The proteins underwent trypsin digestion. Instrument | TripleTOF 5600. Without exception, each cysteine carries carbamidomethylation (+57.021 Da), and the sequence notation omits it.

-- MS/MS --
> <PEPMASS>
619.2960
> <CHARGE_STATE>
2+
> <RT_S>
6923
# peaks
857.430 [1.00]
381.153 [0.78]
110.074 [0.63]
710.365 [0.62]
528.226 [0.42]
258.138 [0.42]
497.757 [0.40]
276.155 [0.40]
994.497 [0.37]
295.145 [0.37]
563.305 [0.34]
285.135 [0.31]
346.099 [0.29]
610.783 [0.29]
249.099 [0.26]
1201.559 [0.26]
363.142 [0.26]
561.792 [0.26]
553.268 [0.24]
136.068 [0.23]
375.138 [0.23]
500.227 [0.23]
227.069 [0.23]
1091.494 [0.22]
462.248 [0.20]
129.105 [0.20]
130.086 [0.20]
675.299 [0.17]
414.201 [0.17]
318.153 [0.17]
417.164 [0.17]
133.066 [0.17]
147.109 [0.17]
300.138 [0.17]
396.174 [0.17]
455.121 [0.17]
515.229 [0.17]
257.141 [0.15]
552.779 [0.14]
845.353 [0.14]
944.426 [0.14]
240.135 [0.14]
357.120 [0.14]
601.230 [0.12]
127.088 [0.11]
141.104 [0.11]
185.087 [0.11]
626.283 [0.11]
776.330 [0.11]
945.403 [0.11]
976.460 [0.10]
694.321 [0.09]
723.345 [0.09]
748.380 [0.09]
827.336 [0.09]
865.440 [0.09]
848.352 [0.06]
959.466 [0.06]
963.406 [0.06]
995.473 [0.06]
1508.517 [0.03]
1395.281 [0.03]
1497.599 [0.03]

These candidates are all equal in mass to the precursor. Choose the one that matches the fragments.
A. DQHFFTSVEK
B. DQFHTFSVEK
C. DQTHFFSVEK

A
Compare the matched b and y ions: 13 for A, 9 for B and 7 for C.

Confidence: very strong, 99%
Explained peaks:
857.43	y7
381.15	b3
710.37	y6
528.23	b4
497.76	y8++
276.16	y2
994.50	y8
295.15	int(FF)
563.31	y5
285.14	int(HF)
610.78	p-NH3++
363.14	b3-H2O
561.79	y9++
553.27	y9-NH3++
500.23	a4
227.07	b2-NH3
1091.49	b9
462.25	y4
130.09	y1-NH3
675.30	b5
257.14	int(HF-CO)
552.78	y9-H2O++
845.35	b7-H2O
944.43	b8-H2O
776.33	b6
945.40	b8-NH3